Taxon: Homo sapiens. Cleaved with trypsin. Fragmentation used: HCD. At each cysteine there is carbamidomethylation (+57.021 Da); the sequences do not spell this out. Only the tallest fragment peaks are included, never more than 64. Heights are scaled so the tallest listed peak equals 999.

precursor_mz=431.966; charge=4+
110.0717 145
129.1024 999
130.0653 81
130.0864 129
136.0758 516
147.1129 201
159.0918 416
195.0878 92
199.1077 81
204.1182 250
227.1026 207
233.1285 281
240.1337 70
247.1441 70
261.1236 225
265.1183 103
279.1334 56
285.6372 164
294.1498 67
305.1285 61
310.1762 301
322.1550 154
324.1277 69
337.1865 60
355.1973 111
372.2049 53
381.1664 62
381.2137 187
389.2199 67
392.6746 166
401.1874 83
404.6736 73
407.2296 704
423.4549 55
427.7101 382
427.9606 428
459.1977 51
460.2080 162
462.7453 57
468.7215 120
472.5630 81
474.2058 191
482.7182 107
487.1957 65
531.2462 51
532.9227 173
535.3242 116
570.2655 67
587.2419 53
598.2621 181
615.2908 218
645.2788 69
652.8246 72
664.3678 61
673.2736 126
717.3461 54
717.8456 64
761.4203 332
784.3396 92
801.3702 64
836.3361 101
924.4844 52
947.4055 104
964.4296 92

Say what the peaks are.
147.1129 (y1), 310.1762 (y2), 407.2296 (y3), 204.1182 (y3++), 535.3242 (y4), 664.3678 (y5), 761.4203 (y6), 381.2137 (y6++), 924.4844 (y7), 462.7453 (y7++), 652.8246 (y10++), 717.3461 (y11++), 532.9227 (y12+++), 615.2908 (b5), 801.3702 (b6), 401.1874 (b6++), 964.4296 (b7), 482.7182 (b7++), 531.2462 (b8++), 472.5630 (b11+++), 129.1024 (y1-H2O), 130.0864 (y1-NH3), 389.2199 (y3-H2O), 372.2049 (y6-H2O++), 598.2621 (b5-NH3), 784.3396 (b6-NH3), 392.6746 (b6-NH3++), 947.4055 (b7-NH3), 474.2058 (b7-NH3++), 427.7101 (precursor-NH3++++), 195.0878 (internal GH), 199.1077 (internal PE-CO), 227.1026 (internal PE), 233.1285 (internal YP-CO), 261.1236 (internal YP), 324.1277 (internal EGH), 337.1865 (internal PEK-H2O), 355.1973 (internal PEK), 381.1664 (internal GHW), 487.1957 (internal YEGH), 110.0717 (immonium H), 136.0758 (immonium Y), 159.0918 (immonium W), 427.9606 (precursor-NH3++++ 13C), 717.8456 (y11++ 13C)

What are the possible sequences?
KYEGHWYPEKPYK
Assignment confidence: 0.99
Lower-ranked matches: -

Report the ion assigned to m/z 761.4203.
What appears at m/z 761.4203 is y6, namely the last 6 residues (PEKPYK), charge 1+.